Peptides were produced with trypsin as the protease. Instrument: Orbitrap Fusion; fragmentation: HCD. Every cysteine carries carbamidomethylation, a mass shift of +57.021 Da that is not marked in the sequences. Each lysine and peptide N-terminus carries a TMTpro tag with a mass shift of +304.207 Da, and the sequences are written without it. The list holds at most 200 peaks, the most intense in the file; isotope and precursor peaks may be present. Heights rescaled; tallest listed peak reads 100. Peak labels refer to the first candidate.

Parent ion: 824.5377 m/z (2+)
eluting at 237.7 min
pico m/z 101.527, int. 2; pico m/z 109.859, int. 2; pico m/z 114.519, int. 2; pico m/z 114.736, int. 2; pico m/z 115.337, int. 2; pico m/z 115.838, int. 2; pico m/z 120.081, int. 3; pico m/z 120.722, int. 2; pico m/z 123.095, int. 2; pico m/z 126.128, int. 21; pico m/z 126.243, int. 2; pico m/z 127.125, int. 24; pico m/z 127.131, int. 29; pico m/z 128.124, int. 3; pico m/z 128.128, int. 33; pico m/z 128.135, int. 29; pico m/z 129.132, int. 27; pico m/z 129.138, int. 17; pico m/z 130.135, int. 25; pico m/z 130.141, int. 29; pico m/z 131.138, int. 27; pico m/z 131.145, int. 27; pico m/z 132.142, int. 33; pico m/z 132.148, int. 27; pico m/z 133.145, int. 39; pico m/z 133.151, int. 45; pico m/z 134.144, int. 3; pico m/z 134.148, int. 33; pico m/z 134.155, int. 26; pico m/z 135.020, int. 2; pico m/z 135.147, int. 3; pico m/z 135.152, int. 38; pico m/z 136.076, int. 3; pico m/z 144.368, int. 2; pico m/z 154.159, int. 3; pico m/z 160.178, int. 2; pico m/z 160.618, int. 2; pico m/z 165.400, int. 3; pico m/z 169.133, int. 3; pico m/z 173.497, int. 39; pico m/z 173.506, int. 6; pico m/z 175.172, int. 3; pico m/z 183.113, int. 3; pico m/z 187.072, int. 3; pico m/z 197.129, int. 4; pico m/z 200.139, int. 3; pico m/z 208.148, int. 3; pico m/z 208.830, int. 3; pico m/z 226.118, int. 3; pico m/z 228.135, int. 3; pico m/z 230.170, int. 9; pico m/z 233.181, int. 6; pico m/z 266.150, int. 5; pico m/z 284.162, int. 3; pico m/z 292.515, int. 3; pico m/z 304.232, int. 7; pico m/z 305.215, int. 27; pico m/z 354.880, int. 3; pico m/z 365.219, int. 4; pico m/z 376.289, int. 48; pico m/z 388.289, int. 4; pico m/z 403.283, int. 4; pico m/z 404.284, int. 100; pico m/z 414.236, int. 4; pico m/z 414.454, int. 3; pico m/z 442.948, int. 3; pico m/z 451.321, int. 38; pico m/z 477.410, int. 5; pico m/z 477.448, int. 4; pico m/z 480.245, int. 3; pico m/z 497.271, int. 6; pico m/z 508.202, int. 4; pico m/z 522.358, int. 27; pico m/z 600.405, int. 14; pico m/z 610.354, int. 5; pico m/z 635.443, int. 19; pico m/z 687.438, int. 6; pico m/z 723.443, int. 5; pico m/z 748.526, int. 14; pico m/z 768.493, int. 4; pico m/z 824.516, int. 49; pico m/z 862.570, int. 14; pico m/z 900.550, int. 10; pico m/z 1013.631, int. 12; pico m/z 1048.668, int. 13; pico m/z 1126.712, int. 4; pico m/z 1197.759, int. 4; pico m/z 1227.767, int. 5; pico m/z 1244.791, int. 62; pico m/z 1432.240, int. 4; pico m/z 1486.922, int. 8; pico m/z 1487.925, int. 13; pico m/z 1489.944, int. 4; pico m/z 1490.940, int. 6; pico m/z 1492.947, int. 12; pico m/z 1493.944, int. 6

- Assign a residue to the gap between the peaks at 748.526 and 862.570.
  The gap comes to 114.044. The residue that fits is asparagine (N), residue mass 114.043.

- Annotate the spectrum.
  y1+ 451.321; y2+ 522.358; y3+ 635.443; y4+ 748.526; y5+ 862.570; y7+ 1048.668; y9+ 1244.791; b1+ 404.284; b3+ 600.405; b4+ 687.438; b6+ 900.550; b7+ 1013.631; b8+ 1126.712; b9+ 1197.759; y9-NH3+ 1227.767; b5-H2O+ 768.493; a1+ 376.289; int(PV-CO) 169.133; int(PV) 197.129; int(NL-CO) 200.139; int(NL) 228.135; int(PVS-H2O) 266.150; int(PVS) 284.162; int(SVNL) 414.236; int(PVSVN) 497.271; int(PVSVNL) 610.354; whole tag 305.215; tag reporter 126.128; tag reporter 127.125; tag reporter 127.131; tag reporter 128.124; tag reporter 128.128; tag reporter 128.135; tag reporter 129.132; tag reporter 129.138; tag reporter 130.135; tag reporter 130.141; tag reporter 131.138; tag reporter 131.145; tag reporter 132.142; tag reporter 132.148; tag reporter 133.145; tag reporter 133.151; tag reporter 134.144; tag reporter 134.148; tag reporter 134.155; tag reporter 135.147; tag reporter 135.152

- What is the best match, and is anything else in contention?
  VPVSVNLLAK [99%]